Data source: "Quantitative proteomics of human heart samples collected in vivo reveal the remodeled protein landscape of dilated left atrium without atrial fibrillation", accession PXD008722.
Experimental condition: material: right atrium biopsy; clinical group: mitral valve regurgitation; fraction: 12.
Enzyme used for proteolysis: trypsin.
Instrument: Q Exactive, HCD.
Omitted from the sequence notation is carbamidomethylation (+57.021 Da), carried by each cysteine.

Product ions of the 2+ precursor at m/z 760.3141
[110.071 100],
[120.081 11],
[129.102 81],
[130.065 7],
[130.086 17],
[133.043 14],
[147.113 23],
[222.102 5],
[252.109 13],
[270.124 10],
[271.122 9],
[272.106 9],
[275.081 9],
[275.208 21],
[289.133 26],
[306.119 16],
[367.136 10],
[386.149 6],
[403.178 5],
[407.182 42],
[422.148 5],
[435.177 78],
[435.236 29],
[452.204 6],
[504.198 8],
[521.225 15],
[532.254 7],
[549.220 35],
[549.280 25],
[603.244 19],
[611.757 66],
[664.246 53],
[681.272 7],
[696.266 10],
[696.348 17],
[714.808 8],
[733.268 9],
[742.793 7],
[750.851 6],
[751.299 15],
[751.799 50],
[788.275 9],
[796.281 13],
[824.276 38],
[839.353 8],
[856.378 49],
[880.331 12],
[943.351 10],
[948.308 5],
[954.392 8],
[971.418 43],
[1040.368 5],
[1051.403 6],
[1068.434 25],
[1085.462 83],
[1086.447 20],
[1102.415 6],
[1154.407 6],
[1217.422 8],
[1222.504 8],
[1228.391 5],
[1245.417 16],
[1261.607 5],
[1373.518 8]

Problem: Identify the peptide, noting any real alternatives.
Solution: (-17.03)-QWHNDCFNCKK - 0.99

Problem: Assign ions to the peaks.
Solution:
* 110.071 = immonium H
* 120.081 = immonium F
* 129.102 = y1-H2O
* 130.086 = y1-NH3
* 133.043 = immonium C(cam)
* 147.113 = y1
* 252.109 = HN internal
* 270.124 = a2
* 275.081 = NC internal
* 275.208 = y2
* 289.133 = CK internal
* 367.136 = HND internal
* 403.178 = NCK internal
* 407.182 = a3
* 422.148 = CFN internal
* 435.177 = b3
* 435.236 = y3
* 521.225 = a4
* 532.254 = y4-NH3
* 549.220 = b4
* 549.280 = y4
* 603.244 = y9-NH3²⁺
* 611.757 = y9²⁺
* 664.246 = b5
* 696.348 = y5
* 751.799 = p-NH3²⁺
* 796.281 = a6
* 824.276 = b6
* 839.353 = y6-NH3
* 856.378 = y6
* 1217.422 = a9
* 1222.504 = y9
* 1228.391 = b9-NH3
* 1245.417 = b9
* 1373.518 = b10